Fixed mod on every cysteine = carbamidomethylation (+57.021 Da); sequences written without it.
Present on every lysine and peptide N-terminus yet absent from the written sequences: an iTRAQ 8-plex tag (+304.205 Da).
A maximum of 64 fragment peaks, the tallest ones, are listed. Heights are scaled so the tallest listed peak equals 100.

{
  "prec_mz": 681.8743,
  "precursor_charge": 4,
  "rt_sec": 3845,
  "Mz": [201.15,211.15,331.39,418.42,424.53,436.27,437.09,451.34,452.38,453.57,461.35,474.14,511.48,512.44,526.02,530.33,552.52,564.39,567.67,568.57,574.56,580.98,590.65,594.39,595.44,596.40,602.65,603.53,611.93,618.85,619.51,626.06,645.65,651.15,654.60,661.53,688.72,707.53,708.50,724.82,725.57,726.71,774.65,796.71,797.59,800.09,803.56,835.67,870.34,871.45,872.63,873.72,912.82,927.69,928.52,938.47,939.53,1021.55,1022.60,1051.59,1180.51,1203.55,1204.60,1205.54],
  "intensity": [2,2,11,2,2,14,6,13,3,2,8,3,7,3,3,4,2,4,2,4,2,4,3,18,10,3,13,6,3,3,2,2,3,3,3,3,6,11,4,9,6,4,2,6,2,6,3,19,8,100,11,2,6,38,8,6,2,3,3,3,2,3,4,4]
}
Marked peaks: y3(2+) 331.39; y5(2+) 436.27; y2 564.39; y3 661.53; b4 707.53; b4 isotope 708.50; y4 774.65; b12(2+) 800.09; b13(2+) 835.67; b15(2+) 927.69; b6 938.47; b6 isotope 939.53; b7 1051.59; b8 1180.51
Sequence: GTDECAIESIAM(+15.99)AAIPIPKL
Confidence in the match: very likely
Other possibilities: -
PTMs: oxidation on M12
Elemental formula: C105[13C]14H202N28[15N]2O37S2
Cleavages seen: 10 of 19
Source protein: Dipeptidyl peptidase 1 (Ctsc, P80067)
Protein positions: 443-462
Measured neutral mass: 2723.468 Da
Residues the ladder does not order: G1-E4, C5-A6, S9-M12, A14-I15, K19-L20

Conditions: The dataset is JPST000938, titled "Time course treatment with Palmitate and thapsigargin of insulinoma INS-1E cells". The sample was obtained from Rattus rattus. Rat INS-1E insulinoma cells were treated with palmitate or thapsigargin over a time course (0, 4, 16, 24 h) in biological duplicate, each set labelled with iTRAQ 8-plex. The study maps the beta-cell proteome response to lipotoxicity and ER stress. Experimental condition: material: INS-1E insulinoma cells; strain: INS-1E. The peptides result from digestion with trypsin. The spectra come from LTQ Orbitrap Velos, and fragmentation was by CID. Fragment tolerance: 0.5 m/z.